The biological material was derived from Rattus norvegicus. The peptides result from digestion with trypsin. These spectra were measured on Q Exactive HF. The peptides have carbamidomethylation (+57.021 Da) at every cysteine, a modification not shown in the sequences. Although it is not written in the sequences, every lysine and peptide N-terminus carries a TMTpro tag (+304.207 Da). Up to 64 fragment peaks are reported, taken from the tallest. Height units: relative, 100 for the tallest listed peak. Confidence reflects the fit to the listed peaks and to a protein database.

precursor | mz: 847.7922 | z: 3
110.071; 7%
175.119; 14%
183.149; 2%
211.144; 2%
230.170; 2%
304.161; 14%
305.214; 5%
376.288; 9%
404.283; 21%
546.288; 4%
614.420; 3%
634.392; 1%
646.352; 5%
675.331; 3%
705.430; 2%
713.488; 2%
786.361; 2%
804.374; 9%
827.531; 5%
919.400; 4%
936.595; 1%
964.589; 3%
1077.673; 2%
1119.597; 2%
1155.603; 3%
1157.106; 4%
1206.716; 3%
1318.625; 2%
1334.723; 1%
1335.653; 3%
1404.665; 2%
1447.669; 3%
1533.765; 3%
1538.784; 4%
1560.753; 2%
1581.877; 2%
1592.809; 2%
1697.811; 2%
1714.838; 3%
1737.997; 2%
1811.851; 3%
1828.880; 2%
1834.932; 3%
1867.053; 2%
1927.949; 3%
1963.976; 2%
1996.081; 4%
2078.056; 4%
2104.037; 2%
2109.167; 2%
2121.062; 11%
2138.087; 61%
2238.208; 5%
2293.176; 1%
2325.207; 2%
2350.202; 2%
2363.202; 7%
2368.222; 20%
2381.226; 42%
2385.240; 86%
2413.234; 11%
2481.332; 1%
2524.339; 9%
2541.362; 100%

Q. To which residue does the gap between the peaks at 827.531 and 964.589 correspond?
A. A difference of 137.058 is observed; it matches histidine (H), residue mass 137.059.

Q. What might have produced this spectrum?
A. VPIVNHLEFLRDEELEER
Probability correct: 0.99
Close rivals: n/a

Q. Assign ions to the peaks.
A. 2541.36 (parent), 2138.09 (y17), 404.28 (b1), 175.12 (y1), 304.16 (y2), 2121.06 (y17-NH3), 804.37 (y6), 376.29 (a1), 110.07 (Imm-H), 305.21 (tag ion), 827.53 (b5), 2238.21 (b16), 546.29 (y4), 1996.08 (b14), 919.40 (y7), 1447.67 (y11-NH3), 1335.65 (y10), 675.33 (y5), 1714.84 (y13), 1927.95 (y15), 964.59 (b6), 614.42 (b3), 1206.72 (b8), 1811.85 (y14-NH3), 1119.60 (b16++), 1828.88 (y14), 1738.00 (b12), 1560.75 (y12-NH3), 1318.63 (y10-NH3), 713.49 (b4), 1867.05 (b13), 2109.17 (b15), 1697.81 (y13-NH3), 786.36 (y6-H2O), 1077.67 (b7), 936.60 (a6)